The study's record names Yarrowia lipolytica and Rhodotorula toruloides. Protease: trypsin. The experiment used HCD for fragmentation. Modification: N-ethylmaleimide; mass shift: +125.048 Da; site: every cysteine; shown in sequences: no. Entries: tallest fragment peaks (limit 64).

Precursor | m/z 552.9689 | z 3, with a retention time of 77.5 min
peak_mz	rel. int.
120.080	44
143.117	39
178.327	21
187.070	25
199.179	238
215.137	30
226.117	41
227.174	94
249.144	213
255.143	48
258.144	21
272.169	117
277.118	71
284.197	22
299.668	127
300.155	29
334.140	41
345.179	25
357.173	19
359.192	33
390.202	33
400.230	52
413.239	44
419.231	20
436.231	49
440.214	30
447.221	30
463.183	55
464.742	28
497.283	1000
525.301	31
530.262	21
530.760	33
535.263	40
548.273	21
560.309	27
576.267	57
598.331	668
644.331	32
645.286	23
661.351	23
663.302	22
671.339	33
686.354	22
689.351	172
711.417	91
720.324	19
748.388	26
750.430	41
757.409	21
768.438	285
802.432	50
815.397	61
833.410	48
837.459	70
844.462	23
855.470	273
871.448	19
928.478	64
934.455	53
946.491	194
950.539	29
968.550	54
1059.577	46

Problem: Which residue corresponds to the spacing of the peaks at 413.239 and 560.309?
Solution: Taking the difference yields 147.070, in agreement with phenylalanine (F), residue mass 147.068.

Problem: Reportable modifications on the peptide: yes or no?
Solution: None to report.

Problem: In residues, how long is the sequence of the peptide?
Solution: It contains 15 residues.

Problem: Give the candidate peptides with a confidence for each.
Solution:
1) LLGEFELSGITPQPR (confident, 99%)

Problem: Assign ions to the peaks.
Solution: imm. F at 120.08, int. GE at 187.07, a2 at 199.18, int. IT at 215.14, int. PQ at 226.12, b2 at 227.17, y4²⁺ at 249.14, y2-NH3 at 255.14, int. LSG at 258.14, y2 at 272.17, int. EF at 277.12, b3 at 284.20, y5²⁺ at 299.67, int. LGE at 300.16, int. GEF at 334.14, int. SGIT at 359.19, int. FEL at 390.20, y3 at 400.23, b4 at 413.24, y8-H2O²⁺ at 419.23, int. LGEF at 447.22, int. GEFE at 463.18, y4 at 497.28, b5 at 560.31, y5 at 598.33, a6 at 661.35, b6-H2O at 671.34, b6 at 689.35, y6 at 711.42, y7-H2O at 750.43, y7 at 768.44, b7 at 802.43, y8-H2O at 837.46, y8 at 855.47, b8-H2O at 871.45, b9-H2O at 928.48, b9 at 946.49, y9-H2O at 950.54, y9 at 968.55, b10 at 1059.58